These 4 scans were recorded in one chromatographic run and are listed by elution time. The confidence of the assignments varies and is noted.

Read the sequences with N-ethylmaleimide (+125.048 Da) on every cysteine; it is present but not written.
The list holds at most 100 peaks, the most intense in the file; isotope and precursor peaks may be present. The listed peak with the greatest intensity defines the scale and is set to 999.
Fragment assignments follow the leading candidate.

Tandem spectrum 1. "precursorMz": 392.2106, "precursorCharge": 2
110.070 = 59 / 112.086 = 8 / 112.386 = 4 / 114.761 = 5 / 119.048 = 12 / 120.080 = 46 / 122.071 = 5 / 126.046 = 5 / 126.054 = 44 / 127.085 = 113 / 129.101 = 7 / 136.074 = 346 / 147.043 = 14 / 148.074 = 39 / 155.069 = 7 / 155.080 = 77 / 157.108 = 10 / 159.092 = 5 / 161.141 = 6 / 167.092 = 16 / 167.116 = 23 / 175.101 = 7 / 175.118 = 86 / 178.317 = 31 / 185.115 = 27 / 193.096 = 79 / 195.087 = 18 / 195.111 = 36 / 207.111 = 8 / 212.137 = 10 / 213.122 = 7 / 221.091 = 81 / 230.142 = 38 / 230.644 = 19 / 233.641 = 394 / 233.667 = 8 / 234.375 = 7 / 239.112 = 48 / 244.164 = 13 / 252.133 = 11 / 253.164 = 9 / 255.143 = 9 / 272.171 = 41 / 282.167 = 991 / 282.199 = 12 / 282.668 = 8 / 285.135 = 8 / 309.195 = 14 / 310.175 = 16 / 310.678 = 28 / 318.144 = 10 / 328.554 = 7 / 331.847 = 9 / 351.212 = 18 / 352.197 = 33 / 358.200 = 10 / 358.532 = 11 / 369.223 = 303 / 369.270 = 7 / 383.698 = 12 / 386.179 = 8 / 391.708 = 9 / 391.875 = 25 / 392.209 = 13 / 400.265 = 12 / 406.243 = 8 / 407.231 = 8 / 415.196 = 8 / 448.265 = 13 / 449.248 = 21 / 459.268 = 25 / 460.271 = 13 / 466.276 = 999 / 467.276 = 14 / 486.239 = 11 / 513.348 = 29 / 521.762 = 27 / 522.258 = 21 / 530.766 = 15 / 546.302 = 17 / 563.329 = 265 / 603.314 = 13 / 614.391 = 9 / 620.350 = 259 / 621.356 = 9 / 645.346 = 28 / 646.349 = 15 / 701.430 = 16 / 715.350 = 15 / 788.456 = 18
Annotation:
y4: 466.28
y5++: 282.17
y4++: 233.64
Y immonium: 136.07
y3: 369.22
y5: 563.33
y6: 620.35
internal GP-CO: 127.09
y1: 175.12
b2: 221.09
a2: 193.10
internal GP: 155.08
y2: 272.17
internal PP: 195.11
y3-NH3: 352.20
y6++: 310.68
internal PP-CO: 167.12
y4-NH3: 449.25
y3-H2O: 351.21
y5-NH3: 546.30
y4 isotope: 467.28
precursor++: 392.21
y4-H2O: 448.27
precursor-NH3++: 383.70
internal GPP: 252.13
b3: 318.14
y1-H2O: 157.11
y2-NH3: 255.14
y6 isotope: 621.36
y5++ isotope: 282.67
b4: 415.20
R-NH3 immonium: 112.09
Suggested sequence: YGPPPPR
Chance of being right: 0.95
Mods: none; Backbone bonds with an ion: 6 of 6; Measured neutral mass: 782.407 Da; Order taken from the database: none

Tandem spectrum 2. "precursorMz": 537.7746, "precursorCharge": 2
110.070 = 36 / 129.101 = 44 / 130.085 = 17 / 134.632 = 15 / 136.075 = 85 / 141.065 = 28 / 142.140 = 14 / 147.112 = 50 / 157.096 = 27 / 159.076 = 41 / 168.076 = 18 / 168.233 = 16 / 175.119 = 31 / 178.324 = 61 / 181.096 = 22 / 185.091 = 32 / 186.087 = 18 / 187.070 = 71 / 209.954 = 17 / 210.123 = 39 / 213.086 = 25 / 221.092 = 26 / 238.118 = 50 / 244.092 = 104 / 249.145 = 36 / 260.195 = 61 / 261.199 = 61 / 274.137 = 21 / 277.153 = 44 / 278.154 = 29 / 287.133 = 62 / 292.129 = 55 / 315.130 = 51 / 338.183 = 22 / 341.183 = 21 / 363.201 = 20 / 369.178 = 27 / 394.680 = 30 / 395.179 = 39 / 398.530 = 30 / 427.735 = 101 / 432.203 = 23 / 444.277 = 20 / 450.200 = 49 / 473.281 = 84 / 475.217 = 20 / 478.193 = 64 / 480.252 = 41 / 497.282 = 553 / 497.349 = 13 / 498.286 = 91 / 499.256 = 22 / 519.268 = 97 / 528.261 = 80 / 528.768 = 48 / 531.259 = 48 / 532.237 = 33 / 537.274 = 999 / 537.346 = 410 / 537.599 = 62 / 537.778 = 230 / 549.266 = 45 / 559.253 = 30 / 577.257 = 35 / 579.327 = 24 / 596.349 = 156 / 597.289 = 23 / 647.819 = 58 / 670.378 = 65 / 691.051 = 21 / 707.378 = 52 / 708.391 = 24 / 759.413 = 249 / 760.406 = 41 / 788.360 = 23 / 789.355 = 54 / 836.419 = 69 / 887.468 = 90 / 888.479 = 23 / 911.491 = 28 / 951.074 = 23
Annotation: no ion series assigned
Suggested sequence: no reliable match
Measured neutral mass: 1073.535 Da

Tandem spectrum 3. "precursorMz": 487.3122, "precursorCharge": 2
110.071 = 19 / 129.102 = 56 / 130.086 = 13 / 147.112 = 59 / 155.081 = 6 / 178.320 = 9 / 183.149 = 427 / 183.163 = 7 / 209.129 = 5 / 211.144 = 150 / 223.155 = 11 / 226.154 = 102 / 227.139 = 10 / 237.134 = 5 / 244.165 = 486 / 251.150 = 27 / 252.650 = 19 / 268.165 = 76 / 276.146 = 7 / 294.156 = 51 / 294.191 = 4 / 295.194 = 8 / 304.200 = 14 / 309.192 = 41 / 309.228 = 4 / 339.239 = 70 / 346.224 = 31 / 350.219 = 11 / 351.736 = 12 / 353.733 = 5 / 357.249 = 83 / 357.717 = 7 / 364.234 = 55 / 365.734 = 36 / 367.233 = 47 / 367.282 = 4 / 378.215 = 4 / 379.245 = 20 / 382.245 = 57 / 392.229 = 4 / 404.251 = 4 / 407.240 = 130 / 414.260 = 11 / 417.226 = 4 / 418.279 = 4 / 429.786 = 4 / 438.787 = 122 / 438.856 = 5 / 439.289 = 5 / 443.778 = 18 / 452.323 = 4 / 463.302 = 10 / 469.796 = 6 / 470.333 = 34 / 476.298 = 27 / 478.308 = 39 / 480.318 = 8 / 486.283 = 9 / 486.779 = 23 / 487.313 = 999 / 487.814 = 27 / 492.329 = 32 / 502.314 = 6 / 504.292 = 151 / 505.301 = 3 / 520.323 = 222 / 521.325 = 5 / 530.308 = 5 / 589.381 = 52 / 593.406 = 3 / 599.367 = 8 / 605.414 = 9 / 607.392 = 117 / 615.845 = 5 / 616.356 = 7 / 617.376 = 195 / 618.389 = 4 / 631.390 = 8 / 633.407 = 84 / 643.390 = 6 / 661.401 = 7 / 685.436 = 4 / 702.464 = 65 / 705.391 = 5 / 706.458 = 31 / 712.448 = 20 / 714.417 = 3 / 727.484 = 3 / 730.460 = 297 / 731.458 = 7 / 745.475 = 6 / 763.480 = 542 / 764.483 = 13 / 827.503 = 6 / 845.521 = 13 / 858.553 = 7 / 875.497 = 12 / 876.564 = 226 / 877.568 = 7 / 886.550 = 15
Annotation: no ion series assigned
Suggested sequence: no peptide assigned
Measured neutral mass: 972.610 Da

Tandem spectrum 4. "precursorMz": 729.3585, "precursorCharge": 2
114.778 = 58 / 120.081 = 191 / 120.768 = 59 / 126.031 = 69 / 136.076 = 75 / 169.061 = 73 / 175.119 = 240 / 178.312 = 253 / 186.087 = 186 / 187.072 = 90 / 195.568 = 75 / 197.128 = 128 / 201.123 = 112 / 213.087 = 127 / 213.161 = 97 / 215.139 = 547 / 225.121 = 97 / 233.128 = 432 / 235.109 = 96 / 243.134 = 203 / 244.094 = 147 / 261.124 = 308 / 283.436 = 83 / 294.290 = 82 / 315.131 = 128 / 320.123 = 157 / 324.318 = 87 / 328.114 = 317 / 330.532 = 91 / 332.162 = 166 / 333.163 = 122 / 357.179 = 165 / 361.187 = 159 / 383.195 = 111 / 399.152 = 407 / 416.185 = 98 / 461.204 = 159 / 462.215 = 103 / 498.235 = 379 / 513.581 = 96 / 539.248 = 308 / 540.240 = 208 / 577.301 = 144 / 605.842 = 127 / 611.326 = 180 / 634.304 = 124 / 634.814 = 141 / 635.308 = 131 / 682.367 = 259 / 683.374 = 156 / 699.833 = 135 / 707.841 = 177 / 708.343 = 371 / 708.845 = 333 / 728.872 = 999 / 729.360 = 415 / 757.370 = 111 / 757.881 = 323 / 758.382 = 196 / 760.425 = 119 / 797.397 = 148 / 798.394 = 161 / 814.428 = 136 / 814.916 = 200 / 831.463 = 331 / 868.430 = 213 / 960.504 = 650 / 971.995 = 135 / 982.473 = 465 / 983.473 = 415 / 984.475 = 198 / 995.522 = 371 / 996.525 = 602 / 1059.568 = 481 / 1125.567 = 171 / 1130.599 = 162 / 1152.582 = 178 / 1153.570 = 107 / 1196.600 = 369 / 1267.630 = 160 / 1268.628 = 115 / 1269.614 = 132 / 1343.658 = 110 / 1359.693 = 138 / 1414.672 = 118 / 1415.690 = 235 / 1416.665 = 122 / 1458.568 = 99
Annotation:
y8: 960.50
y9: 1059.57
precursor++: 729.36
b4: 399.15
y7: 831.46
b3: 328.11
y1: 175.12
y10: 1130.60
y7-NH3: 814.43
b2: 213.09
y6: 760.43
Suggested sequence: DPDAVEATEELLR
Chance of being right: 0.98
Mods: none; Backbone bonds with an ion: 7 of 12; Measured neutral mass: 1456.702 Da; Order taken from the database: D1-P2, T8-L12
Probably co-isolated: ELANELVFDGINADAIHADR/3 at m/z 728.36, with b2 243.13, y3 361.19, y5 611.33, y6 682.37, y7 797.40, y8 868.43, y9 982.47, y11 1152.58, y13 1414.67

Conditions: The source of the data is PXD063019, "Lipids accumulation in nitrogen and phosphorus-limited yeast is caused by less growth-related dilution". The study covers Yarrowia lipolytica and Rhodotorula toruloides. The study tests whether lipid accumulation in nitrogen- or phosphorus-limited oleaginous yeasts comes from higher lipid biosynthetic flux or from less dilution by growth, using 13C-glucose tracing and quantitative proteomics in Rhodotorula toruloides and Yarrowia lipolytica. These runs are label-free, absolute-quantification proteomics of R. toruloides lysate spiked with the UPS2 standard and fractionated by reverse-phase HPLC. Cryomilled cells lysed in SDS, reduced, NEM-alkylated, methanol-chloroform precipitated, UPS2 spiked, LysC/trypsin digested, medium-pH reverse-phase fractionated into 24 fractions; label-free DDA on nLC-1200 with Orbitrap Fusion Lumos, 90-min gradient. Conditions of this sample: strain: IFO0880; material: cells; method: label-free data-dependent acquisition, Orbitrap Fusion Lumos. Protease for the digest: trypsin. Fragmentation type: HCD.